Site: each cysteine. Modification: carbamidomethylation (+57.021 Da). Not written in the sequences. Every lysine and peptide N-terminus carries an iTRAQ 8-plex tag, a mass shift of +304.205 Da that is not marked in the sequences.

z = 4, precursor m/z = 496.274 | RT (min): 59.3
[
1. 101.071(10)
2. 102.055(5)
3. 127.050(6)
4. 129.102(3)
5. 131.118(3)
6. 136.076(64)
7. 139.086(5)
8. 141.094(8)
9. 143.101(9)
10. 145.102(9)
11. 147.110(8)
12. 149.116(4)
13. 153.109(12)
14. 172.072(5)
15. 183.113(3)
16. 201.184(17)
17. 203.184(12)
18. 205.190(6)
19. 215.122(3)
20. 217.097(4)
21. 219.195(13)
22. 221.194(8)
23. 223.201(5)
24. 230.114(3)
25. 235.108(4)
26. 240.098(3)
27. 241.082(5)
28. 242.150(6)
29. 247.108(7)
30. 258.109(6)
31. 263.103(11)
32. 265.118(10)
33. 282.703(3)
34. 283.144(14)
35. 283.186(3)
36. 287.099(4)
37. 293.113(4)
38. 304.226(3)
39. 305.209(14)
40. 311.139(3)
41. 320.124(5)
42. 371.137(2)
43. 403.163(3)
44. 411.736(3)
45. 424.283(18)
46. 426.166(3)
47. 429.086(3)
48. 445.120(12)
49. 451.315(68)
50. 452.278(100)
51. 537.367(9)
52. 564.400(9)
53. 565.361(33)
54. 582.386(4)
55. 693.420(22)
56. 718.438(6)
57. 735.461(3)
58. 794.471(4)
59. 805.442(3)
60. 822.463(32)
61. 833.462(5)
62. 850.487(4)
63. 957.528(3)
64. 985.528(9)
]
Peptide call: FLQEYFDGNLK
Certainty: 0.99
Modified residues: only the fixed ones | Formula: C79[13C]14H140N20[15N]2O25 | Monoisotopic mass: 1981.0770 Da | Matched intensity: 73% | Protein: Protein disulfide-isomerase A3 (Pdia3, P11598)
Labelled peaks:
ion	m/z
Imm-Q	101.071
Imm-E	102.055
Imm-Y	136.076
internal GN	172.072
internal QE-CO	230.114
internal FD-CO	235.108
internal QE-H2O	240.098
internal LQ	242.150
internal QE	258.109
internal FD	263.103
internal EY-CO	265.118
y2++	282.703
internal YF-CO	283.144
internal DGN	287.099
internal EY	293.113
intact tag	305.209
internal YF	311.139
internal FDG	320.124
a1	424.283
internal YFD	426.166
y1	451.315
b1	452.278
a2	537.367
y2	564.400
b2	565.361
b3	693.420
y4-NH3	718.438
y4	735.461
a4	794.471
b4-NH3	805.442
b4	822.463
y5-NH3	833.462
y5	850.487
a5	957.528
b5	985.528

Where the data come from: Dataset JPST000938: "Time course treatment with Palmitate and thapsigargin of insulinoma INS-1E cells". This sample is of Rattus rattus origin. Sample details: material: INS-1E insulinoma cells; strain: INS-1E. enzyme=trypsin. Instrument: LTQ Orbitrap Velos (fragmentation by HCD).